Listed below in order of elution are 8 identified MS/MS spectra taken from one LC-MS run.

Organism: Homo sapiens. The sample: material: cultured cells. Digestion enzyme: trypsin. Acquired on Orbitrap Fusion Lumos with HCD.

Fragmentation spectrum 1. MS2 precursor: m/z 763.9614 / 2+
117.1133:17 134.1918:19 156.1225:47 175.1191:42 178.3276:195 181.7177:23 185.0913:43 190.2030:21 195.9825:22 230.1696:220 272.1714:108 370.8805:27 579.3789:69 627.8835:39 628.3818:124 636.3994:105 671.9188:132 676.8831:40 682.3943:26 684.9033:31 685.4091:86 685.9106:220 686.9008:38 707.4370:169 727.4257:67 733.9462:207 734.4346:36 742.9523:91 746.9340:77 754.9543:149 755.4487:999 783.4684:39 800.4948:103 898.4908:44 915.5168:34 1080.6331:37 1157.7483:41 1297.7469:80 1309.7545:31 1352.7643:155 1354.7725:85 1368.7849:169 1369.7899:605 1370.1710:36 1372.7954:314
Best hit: (+42.01)-AAANK(+229.16)GNK(+229.16)PR (confidence 0.99)
Peaks accounted for: 175.12 -> y1 | 272.17 -> y2 | 800.49 -> y5 | 1157.75 -> y6 | 579.38 -> y6^2+ | 636.40 -> y7^2+ | 671.92 -> y8^2+ | 707.44 -> y9^2+ | 185.09 -> b2 | 727.43 -> b5 | 898.49 -> b7 | 628.38 -> b8^2+ | 783.47 -> y5-NH3 | 627.88 -> y7-NH3^2+ | 754.95 -> prec-H2O^2+ | 755.45 -> prec-NH3^2+ | 230.17 -> cleaved tag

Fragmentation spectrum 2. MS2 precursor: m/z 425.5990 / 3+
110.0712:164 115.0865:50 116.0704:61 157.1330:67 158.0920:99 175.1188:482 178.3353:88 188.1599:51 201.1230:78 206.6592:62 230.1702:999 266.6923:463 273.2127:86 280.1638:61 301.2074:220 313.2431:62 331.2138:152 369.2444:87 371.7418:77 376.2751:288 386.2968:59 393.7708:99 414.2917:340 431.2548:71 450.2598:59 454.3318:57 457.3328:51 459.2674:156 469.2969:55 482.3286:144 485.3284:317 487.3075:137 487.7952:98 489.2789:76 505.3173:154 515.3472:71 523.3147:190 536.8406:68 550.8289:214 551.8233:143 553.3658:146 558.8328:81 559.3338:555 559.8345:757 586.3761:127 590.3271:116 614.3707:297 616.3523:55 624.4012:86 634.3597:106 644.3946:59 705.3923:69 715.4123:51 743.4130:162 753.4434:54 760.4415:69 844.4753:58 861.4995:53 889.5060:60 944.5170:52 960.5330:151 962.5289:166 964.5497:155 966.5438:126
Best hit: (+229.16)-AIAEEK(+229.16)R (confidence 0.95)
Peaks accounted for: 175.12 -> y1 | 266.69 -> y2^2+ | 331.21 -> y3^2+ | 861.50 -> y5 | 431.25 -> y5^2+ | 487.80 -> y6^2+ | 301.21 -> b1 | 414.29 -> b2 | 485.33 -> b3 | 614.37 -> b4 | 743.41 -> b5 | 158.09 -> y1-NH3 | 515.35 -> y2-NH3 | 644.39 -> y3-NH3 | 844.48 -> y5-NH3 | 273.21 -> a1 | 386.30 -> a2 | 457.33 -> a3 | 586.38 -> a4 | 616.35 -> internal EEK(+229.16) | 230.17 -> cleaved tag

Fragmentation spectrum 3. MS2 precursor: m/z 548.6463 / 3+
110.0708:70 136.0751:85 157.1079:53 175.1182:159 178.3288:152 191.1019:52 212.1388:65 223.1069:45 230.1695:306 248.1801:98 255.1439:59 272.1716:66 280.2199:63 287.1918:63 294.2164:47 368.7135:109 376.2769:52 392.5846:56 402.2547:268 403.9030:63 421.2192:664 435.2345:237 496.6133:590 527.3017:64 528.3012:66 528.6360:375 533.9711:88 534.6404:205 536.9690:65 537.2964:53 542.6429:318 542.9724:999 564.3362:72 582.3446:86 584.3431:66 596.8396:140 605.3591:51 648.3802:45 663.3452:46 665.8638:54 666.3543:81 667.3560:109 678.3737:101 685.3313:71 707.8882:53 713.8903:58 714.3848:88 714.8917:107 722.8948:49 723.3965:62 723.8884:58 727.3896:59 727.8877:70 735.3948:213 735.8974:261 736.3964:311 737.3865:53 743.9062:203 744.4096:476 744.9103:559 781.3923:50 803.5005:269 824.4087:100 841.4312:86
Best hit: (+229.16)-K(+229.16)TDSYRYPR (confidence 0.99)
Peaks accounted for: 175.12 -> y1 | 272.17 -> y2 | 435.23 -> y3 | 841.43 -> y6 | 421.22 -> y6^2+ | 294.22 -> b1^2+ | 803.50 -> b3 | 402.25 -> b3^2+ | 527.30 -> b5^2+ | 157.11 -> y1-H2O | 255.14 -> y2-NH3 | 824.41 -> y6-NH3 | 596.84 -> b6-NH3^2+ | 678.37 -> b7-NH3^2+ | 542.64 -> prec-H2O^3+ | 542.97 -> prec-NH3^3+ | 136.08 -> imm. Y | 230.17 -> cleaved tag

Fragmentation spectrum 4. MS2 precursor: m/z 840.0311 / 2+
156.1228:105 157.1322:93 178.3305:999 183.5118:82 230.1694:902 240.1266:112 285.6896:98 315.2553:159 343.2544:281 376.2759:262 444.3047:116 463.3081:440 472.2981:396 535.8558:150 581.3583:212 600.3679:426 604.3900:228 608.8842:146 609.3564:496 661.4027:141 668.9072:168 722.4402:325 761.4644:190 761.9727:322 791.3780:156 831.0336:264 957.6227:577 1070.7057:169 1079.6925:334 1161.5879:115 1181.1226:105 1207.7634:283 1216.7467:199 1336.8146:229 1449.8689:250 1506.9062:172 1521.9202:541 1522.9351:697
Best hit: (+229.16)-IEHIK(+229.16)HSK(+229.16) (confidence 0.99)
Peaks accounted for: 376.28 -> y1 | 463.31 -> y2 | 600.37 -> y3 | 957.62 -> y4 | 1070.71 -> y5 | 535.86 -> y5^2+ | 1207.76 -> y6 | 604.39 -> y6^2+ | 1336.81 -> y7 | 668.91 -> y7^2+ | 343.25 -> b1 | 472.30 -> b2 | 609.36 -> b3 | 722.44 -> b4 | 1079.69 -> b5 | 1216.75 -> b6 | 608.88 -> b6^2+ | 315.26 -> a1 | 444.30 -> a2 | 581.36 -> a3 | 831.03 -> prec-H2O^2+ | 230.17 -> cleaved tag

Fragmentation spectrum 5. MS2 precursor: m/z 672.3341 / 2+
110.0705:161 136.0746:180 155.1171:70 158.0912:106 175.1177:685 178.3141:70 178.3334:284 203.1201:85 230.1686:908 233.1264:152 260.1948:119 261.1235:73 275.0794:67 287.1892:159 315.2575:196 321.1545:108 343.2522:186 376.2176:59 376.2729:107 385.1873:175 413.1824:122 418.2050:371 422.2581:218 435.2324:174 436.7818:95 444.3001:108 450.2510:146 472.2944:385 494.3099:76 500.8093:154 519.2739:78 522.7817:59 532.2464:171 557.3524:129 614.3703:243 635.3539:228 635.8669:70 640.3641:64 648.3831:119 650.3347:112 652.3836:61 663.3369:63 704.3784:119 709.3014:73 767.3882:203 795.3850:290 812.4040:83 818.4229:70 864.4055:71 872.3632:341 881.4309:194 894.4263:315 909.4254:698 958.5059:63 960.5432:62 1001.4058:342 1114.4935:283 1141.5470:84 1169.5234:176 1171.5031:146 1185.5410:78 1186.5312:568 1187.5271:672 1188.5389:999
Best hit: (+229.16)-LEYC(+57.02)NPYR (confidence 0.99)
Peaks accounted for: 175.12 -> y1 | 435.23 -> y3 | 709.30 -> y5 | 872.36 -> y6 | 1001.41 -> y7 | 343.25 -> b1 | 472.29 -> b2 | 635.35 -> b3 | 795.39 -> b4 | 909.43 -> b5 | 158.09 -> y1-NH3 | 321.15 -> y2-NH3 | 418.21 -> y3-NH3 | 532.25 -> y4-NH3 | 315.26 -> a1 | 444.30 -> a2 | 767.39 -> a4 | 881.43 -> a5 | 136.07 -> imm. Y | 230.17 -> cleaved tag

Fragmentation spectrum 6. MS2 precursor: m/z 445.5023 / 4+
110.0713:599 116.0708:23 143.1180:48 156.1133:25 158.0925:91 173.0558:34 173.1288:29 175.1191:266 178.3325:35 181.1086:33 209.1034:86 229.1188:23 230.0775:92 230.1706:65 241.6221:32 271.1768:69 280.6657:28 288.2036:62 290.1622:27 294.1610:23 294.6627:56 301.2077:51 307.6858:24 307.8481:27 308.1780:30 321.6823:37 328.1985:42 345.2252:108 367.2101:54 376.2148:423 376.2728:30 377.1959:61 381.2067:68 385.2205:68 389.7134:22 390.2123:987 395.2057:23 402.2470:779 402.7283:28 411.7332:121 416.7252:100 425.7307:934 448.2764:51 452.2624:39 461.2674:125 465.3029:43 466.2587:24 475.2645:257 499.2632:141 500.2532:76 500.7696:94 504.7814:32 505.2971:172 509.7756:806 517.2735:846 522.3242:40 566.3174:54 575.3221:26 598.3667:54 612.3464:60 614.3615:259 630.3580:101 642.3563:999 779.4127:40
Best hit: (+229.16)-AFGHHAVSLLDGGLR (confidence 0.99)
Peaks accounted for: 175.12 -> y1 | 288.20 -> y2 | 345.23 -> y3 | 402.25 -> y4 | 517.27 -> y5 | 630.36 -> y6 | 301.21 -> b1 | 448.28 -> b2 | 505.30 -> b3 | 642.36 -> b4 | 321.68 -> b4^2+ | 779.41 -> b5 | 390.21 -> b5^2+ | 425.73 -> b6^2+ | 475.26 -> b7^2+ | 575.32 -> b9^2+ | 158.09 -> y1-NH3 | 271.18 -> y2-NH3 | 328.20 -> y3-NH3 | 385.22 -> y4-NH3 | 499.26 -> y5-H2O | 612.35 -> y6-H2O | 381.21 -> b5-H2O^2+ | 416.73 -> b6-H2O^2+ | 466.26 -> b7-H2O^2+ | 509.78 -> b8-H2O^2+ | 566.32 -> b9-H2O^2+ | 614.36 -> a4 | 173.06 -> internal DG | 181.11 -> internal HA-CO | 209.10 -> internal HA | 229.12 -> internal LD | 230.08 -> internal DGG | 395.21 -> internal HAVS | 110.07 -> imm. H | 230.17 -> cleaved tag

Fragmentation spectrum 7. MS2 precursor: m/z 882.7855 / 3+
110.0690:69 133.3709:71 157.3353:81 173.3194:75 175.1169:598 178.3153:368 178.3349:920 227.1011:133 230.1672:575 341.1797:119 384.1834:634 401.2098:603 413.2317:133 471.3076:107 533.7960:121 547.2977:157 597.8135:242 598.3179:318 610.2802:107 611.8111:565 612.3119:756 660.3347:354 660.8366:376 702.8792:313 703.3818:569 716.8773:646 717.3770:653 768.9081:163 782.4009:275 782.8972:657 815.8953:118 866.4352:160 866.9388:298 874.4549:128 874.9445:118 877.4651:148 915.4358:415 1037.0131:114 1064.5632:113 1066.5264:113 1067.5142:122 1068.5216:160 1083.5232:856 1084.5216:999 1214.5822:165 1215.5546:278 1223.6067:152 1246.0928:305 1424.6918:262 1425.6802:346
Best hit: (+229.16)-C(+57.02)SVC(+57.02)K(+229.16)EPIMPAPGQEETVR (confidence 0.90)
Peaks accounted for: 175.12 -> y1 | 915.44 -> y8 | 1083.52 -> y10 | 1214.58 -> y11 | 1424.69 -> y13 | 547.30 -> b5^2+ | 611.81 -> b6^2+ | 660.33 -> b7^2+ | 716.88 -> b8^2+ | 782.40 -> b9^2+ | 866.44 -> b11^2+ | 230.17 -> cleaved tag | 612.31 -> b6^2+ 13C | 660.84 -> b7^2+ 13C | 717.38 -> b8^2+ 13C | 866.94 -> b11^2+ 13C | 1084.52 -> y10 13C

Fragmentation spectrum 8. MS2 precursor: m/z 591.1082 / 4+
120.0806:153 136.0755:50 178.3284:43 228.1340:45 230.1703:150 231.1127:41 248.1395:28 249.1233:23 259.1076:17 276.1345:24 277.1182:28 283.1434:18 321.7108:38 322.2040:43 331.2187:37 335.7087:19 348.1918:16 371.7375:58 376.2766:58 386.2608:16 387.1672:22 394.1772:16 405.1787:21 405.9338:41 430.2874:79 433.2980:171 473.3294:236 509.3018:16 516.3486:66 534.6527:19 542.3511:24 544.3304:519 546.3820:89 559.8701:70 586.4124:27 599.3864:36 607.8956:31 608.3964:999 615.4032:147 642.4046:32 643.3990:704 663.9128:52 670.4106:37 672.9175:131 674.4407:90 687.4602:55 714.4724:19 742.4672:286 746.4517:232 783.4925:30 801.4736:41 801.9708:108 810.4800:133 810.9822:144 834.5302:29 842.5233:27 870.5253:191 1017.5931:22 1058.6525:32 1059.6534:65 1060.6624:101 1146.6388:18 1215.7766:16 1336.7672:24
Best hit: (+229.16)-TVNVVQFEPSK(+229.16)GAIGK(+229.16) (confidence 0.99)
Peaks accounted for: 376.28 -> y1 | 433.30 -> y2 | 546.38 -> y3 | 674.44 -> y5 | 516.35 -> y6^2+ | 559.87 -> y7^2+ | 1215.78 -> y8 | 608.40 -> y8^2+ | 405.93 -> y8^3+ | 672.92 -> y9^2+ | 746.45 -> y10^2+ | 810.48 -> y11^2+ | 331.22 -> b1 | 430.29 -> b2 | 544.33 -> b3 | 643.40 -> b4 | 742.47 -> b5 | 870.53 -> b6 | 1017.59 -> b7 | 1146.64 -> b8 | 599.39 -> y8-H2O^2+ | 663.91 -> y9-H2O^2+ | 801.47 -> y11-H2O^2+ | 801.97 -> y11-NH3^2+ | 615.40 -> a4 | 714.47 -> a5 | 228.13 -> internal VQ | 248.14 -> internal QF-CO | 249.12 -> internal FE-CO | 259.11 -> internal FE-H2O | 276.13 -> internal QF | 277.12 -> internal FE | 387.17 -> internal QFE-H2O | 405.18 -> internal QFE | 542.35 -> internal PSK(+229.16) | 670.41 -> internal PSK(+229.16)GA | 783.49 -> internal PSK(+229.16)GAI | 120.08 -> imm. F | 230.17 -> cleaved tag | 810.98 -> y11^2+ 13C